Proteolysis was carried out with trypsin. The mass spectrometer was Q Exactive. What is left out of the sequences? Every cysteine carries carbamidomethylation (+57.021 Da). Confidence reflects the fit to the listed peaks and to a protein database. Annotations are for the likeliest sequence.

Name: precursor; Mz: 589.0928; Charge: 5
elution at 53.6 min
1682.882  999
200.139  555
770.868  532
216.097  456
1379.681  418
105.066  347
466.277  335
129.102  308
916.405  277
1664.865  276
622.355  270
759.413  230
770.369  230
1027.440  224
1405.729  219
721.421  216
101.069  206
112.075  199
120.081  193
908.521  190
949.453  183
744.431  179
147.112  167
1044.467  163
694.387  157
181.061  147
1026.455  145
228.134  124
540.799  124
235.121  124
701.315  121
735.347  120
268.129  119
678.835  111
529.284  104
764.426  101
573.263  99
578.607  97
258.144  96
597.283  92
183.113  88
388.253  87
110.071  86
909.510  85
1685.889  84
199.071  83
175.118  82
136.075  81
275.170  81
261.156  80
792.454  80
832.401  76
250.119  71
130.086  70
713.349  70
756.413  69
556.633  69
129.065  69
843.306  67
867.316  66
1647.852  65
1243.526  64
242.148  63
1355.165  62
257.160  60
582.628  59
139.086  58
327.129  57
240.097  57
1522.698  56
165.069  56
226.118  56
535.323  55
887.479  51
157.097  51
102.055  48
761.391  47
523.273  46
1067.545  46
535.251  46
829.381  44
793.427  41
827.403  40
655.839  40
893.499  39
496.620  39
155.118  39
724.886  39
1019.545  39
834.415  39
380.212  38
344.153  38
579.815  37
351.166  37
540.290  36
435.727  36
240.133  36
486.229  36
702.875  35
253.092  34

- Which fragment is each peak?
  m/z 101.07: Imm-Q
m/z 110.07: Imm-H
m/z 120.08: Imm-F
m/z 129.10: y1-H2O
m/z 130.09: y1-NH3
m/z 147.11: y1
m/z 199.07: b2-NH3
m/z 216.10: b2
m/z 257.16: y2-H2O
m/z 258.14: y2-NH3
m/z 275.17: y2
m/z 327.13: b3-NH3
m/z 344.15: b3
m/z 388.25: y3
m/z 486.23: internal-DRVD
m/z 529.28: y14+++
m/z 535.32: y4
m/z 622.36: y5
m/z 721.42: y6
m/z 724.89: y13++
m/z 792.45: y7
m/z 793.43: y14++
m/z 893.50: y8
m/z 1027.44: b9-H2O
m/z 1355.17: y24-NH3++
m/z 1664.87: y15-H2O
m/z 1682.88: y15

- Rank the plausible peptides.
  SQQSQQSDRVDPHDKPSQTAVSFLQK
Probability correct: 99%

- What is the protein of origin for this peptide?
  PFTAIRE-interacting factor 1B (Pif1B, Q8WTI7), residues 34 to 59 (shared; other genes: 1).